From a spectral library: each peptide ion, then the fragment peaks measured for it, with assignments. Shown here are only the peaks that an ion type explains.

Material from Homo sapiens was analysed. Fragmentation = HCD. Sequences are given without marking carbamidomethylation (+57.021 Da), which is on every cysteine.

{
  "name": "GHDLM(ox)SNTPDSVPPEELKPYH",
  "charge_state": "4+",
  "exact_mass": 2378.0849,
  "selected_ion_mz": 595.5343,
  "MZ": [110.073,136.076,156.078,195.089,282.111,300.121,310.115,399.190,416.196,423.203,436.686,503.258,506.766,555.290,566.286,570.239,591.030,591.279,694.379,705.855,706.361,754.379,771.314,872.365,1012.524,1109.571],
  "intensity": [5,2,22,15,6,16,9,15,5,12,18,30,6,100,4,7,5,4,16,4,5,14,12,4,11,41],
  "label": ["Imm-H","Imm-Y","y1","b2","int PDS-H2O","int PDS","b3","int PDSV","y3","b4","b8(2+)","y13(3+)","y8(2+)","y9(2+)","int PPEEL","b5","precursor-H2O(4+)","precursor-NH3(4+)","int PPEELK","y12(2+)","y12(2+)+i","y13(2+)","b7","b8","y8","y9"]
}
Probability: 0.99

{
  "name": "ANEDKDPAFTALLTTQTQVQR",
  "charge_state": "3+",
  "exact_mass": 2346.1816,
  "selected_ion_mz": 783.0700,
  "MZ": [101.071,102.055,120.081,175.119,186.088,226.082,244.093,303.178,402.246,412.221,494.721,528.796,530.305,536.242,545.247,558.258,571.760,580.766,628.299,631.352,637.309,673.279,742.389,759.411,770.332,777.067,841.372,842.452,860.459,943.493,961.507,973.481,988.438,1056.583,1071.476,1074.592,1089.487,1138.575,1160.525,1187.676,1258.709,1273.614],
  "intensity": [2,4,32,12,4,9,8,12,15,3,9,2,16,36,17,2,38,20,3,34,10,8,3,35,2,2,15,3,51,10,100,2,12,14,7,40,9,2,29,9,4,12],
  "label": ["Imm-Q","Imm-E","Imm-F","y1","b2","int NE-H2O","int NE","y2","y3","int KDPA","b9(2+)","y9-H2O(2+)","y4","b10-H2O(2+)","b10(2+)","b5","b11-H2O(2+)","b11(2+)","b12-H2O(2+)","y5","b12(2+)","b6","y6-NH3","y6","b7","precursor-H2O(3+)","b8","y7-H2O","y7","y8-H2O","y8","b18(2+)","b9","y9-H2O","b10-H2O","y9","b10","y20(2+)","b11","y10","y11","b12"]
}
Probability: 0.99

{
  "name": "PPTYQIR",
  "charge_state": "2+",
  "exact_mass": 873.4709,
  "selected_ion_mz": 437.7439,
  "MZ": [112.087,136.076,157.109,158.093,167.119,171.114,175.120,181.098,195.114,199.109,271.178,288.204,292.131,296.162,344.161,362.174,380.208,389.218,393.180,398.252,399.238,416.264,428.743,490.232,562.301,579.327,587.284,603.317,662.365,680.376,700.364,759.418,760.404,777.429],
  "intensity": [1,3,1,3,3,9,24,3,4,8,2,4,3,1,2,1,1,30,2,1,2,9,2,6,2,39,2,3,3,58,1,7,6,100],
  "label": ["Imm-R-NH3","Imm-Y","y1-H2O","y1-NH3","a2","int PT-CO","y1","int PT-H2O","b2","int PT","y2-NH3","y2","int YQ","b3","int PTY-H2O","int PTY","y6-H2O(2+)","y6(2+)","int TYQ","y3-H2O","y3-NH3","y3","precursor-H2O(2+)","int PTYQ","y4-NH3","y4","b5","int PTYQI","y5-H2O","y5","b6","y6-H2O","y6-NH3","y6"]
}
Probability: 0.99

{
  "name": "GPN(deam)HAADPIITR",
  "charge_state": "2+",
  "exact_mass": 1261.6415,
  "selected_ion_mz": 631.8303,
  "MZ": [110.072,127.087,155.082,175.121,181.110,209.105,211.145,252.100,253.095,259.141,270.110,276.168,372.226,379.175,389.252,395.170,407.170,450.213,460.196,478.210,497.281,549.244,582.368,599.392,646.263,664.273,714.415,785.457,856.495,993.550],
  "intensity": [7,3,3,6,1,6,3,1,1,1,1,1,1,3,1,4,3,3,4,8,8,4,5,100,3,11,6,12,16,4],
  "label": ["Imm-H","a2","b2","y1","int HA-CO","int HA","int PI","b3-H2O","int N(deam)H","y2-NH3","b3","y2","y3-NH3","a4","y3","int N(deam)HAA","b4","a5","b5-H2O","b5","y9(2+)","b6","y5-NH3","y5","b7-H2O","b7","y6","y7","y8","y9"]
}
Probability: 0.99